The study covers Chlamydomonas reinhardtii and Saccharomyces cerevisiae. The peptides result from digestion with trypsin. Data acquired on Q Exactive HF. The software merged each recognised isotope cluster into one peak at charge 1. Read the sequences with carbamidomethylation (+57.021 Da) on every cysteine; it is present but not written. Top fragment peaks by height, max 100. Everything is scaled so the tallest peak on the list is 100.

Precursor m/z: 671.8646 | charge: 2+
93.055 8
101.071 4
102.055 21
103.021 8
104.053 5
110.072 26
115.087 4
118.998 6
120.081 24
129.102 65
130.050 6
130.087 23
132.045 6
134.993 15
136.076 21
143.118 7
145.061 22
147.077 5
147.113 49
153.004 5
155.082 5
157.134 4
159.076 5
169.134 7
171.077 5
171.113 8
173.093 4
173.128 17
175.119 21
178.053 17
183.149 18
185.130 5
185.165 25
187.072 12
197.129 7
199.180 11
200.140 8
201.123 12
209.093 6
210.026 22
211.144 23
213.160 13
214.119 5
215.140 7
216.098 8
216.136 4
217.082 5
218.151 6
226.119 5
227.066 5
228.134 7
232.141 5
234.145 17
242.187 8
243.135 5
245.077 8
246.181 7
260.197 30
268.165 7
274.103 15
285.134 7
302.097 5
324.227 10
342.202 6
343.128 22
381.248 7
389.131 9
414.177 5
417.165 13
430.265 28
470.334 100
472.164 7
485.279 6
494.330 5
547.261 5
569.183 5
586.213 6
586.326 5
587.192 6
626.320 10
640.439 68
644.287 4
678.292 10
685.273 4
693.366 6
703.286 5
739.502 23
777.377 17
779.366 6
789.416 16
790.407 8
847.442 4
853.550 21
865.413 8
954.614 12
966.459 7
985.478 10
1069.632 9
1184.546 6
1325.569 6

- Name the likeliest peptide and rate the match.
  #1 SGEDTNVGLPILK (99%)

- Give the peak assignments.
  147.113,y1+ +K
260.197,y2+ +L
470.334,y4+ +PI
640.439,y6+ +GL
739.502,y7+ +V
853.550,y8+ +N
1069.632,y10+ +DT
145.061,b2+ +SG
274.103,b3+ +E
389.131,b4+ +D
703.286,b7+ +TNV
129.102,y1-H2O+
130.087,y1-NH3+
242.187,y2-H2O+
472.164,b5-H2O+
586.213,b6-H2O+
587.192,b6-NH3+
685.273,b7-H2O+
268.165,int GLP
302.097,int GED
324.227,int LPI
381.248,int GLPI
102.055,immonium E

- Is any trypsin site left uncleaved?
  None present.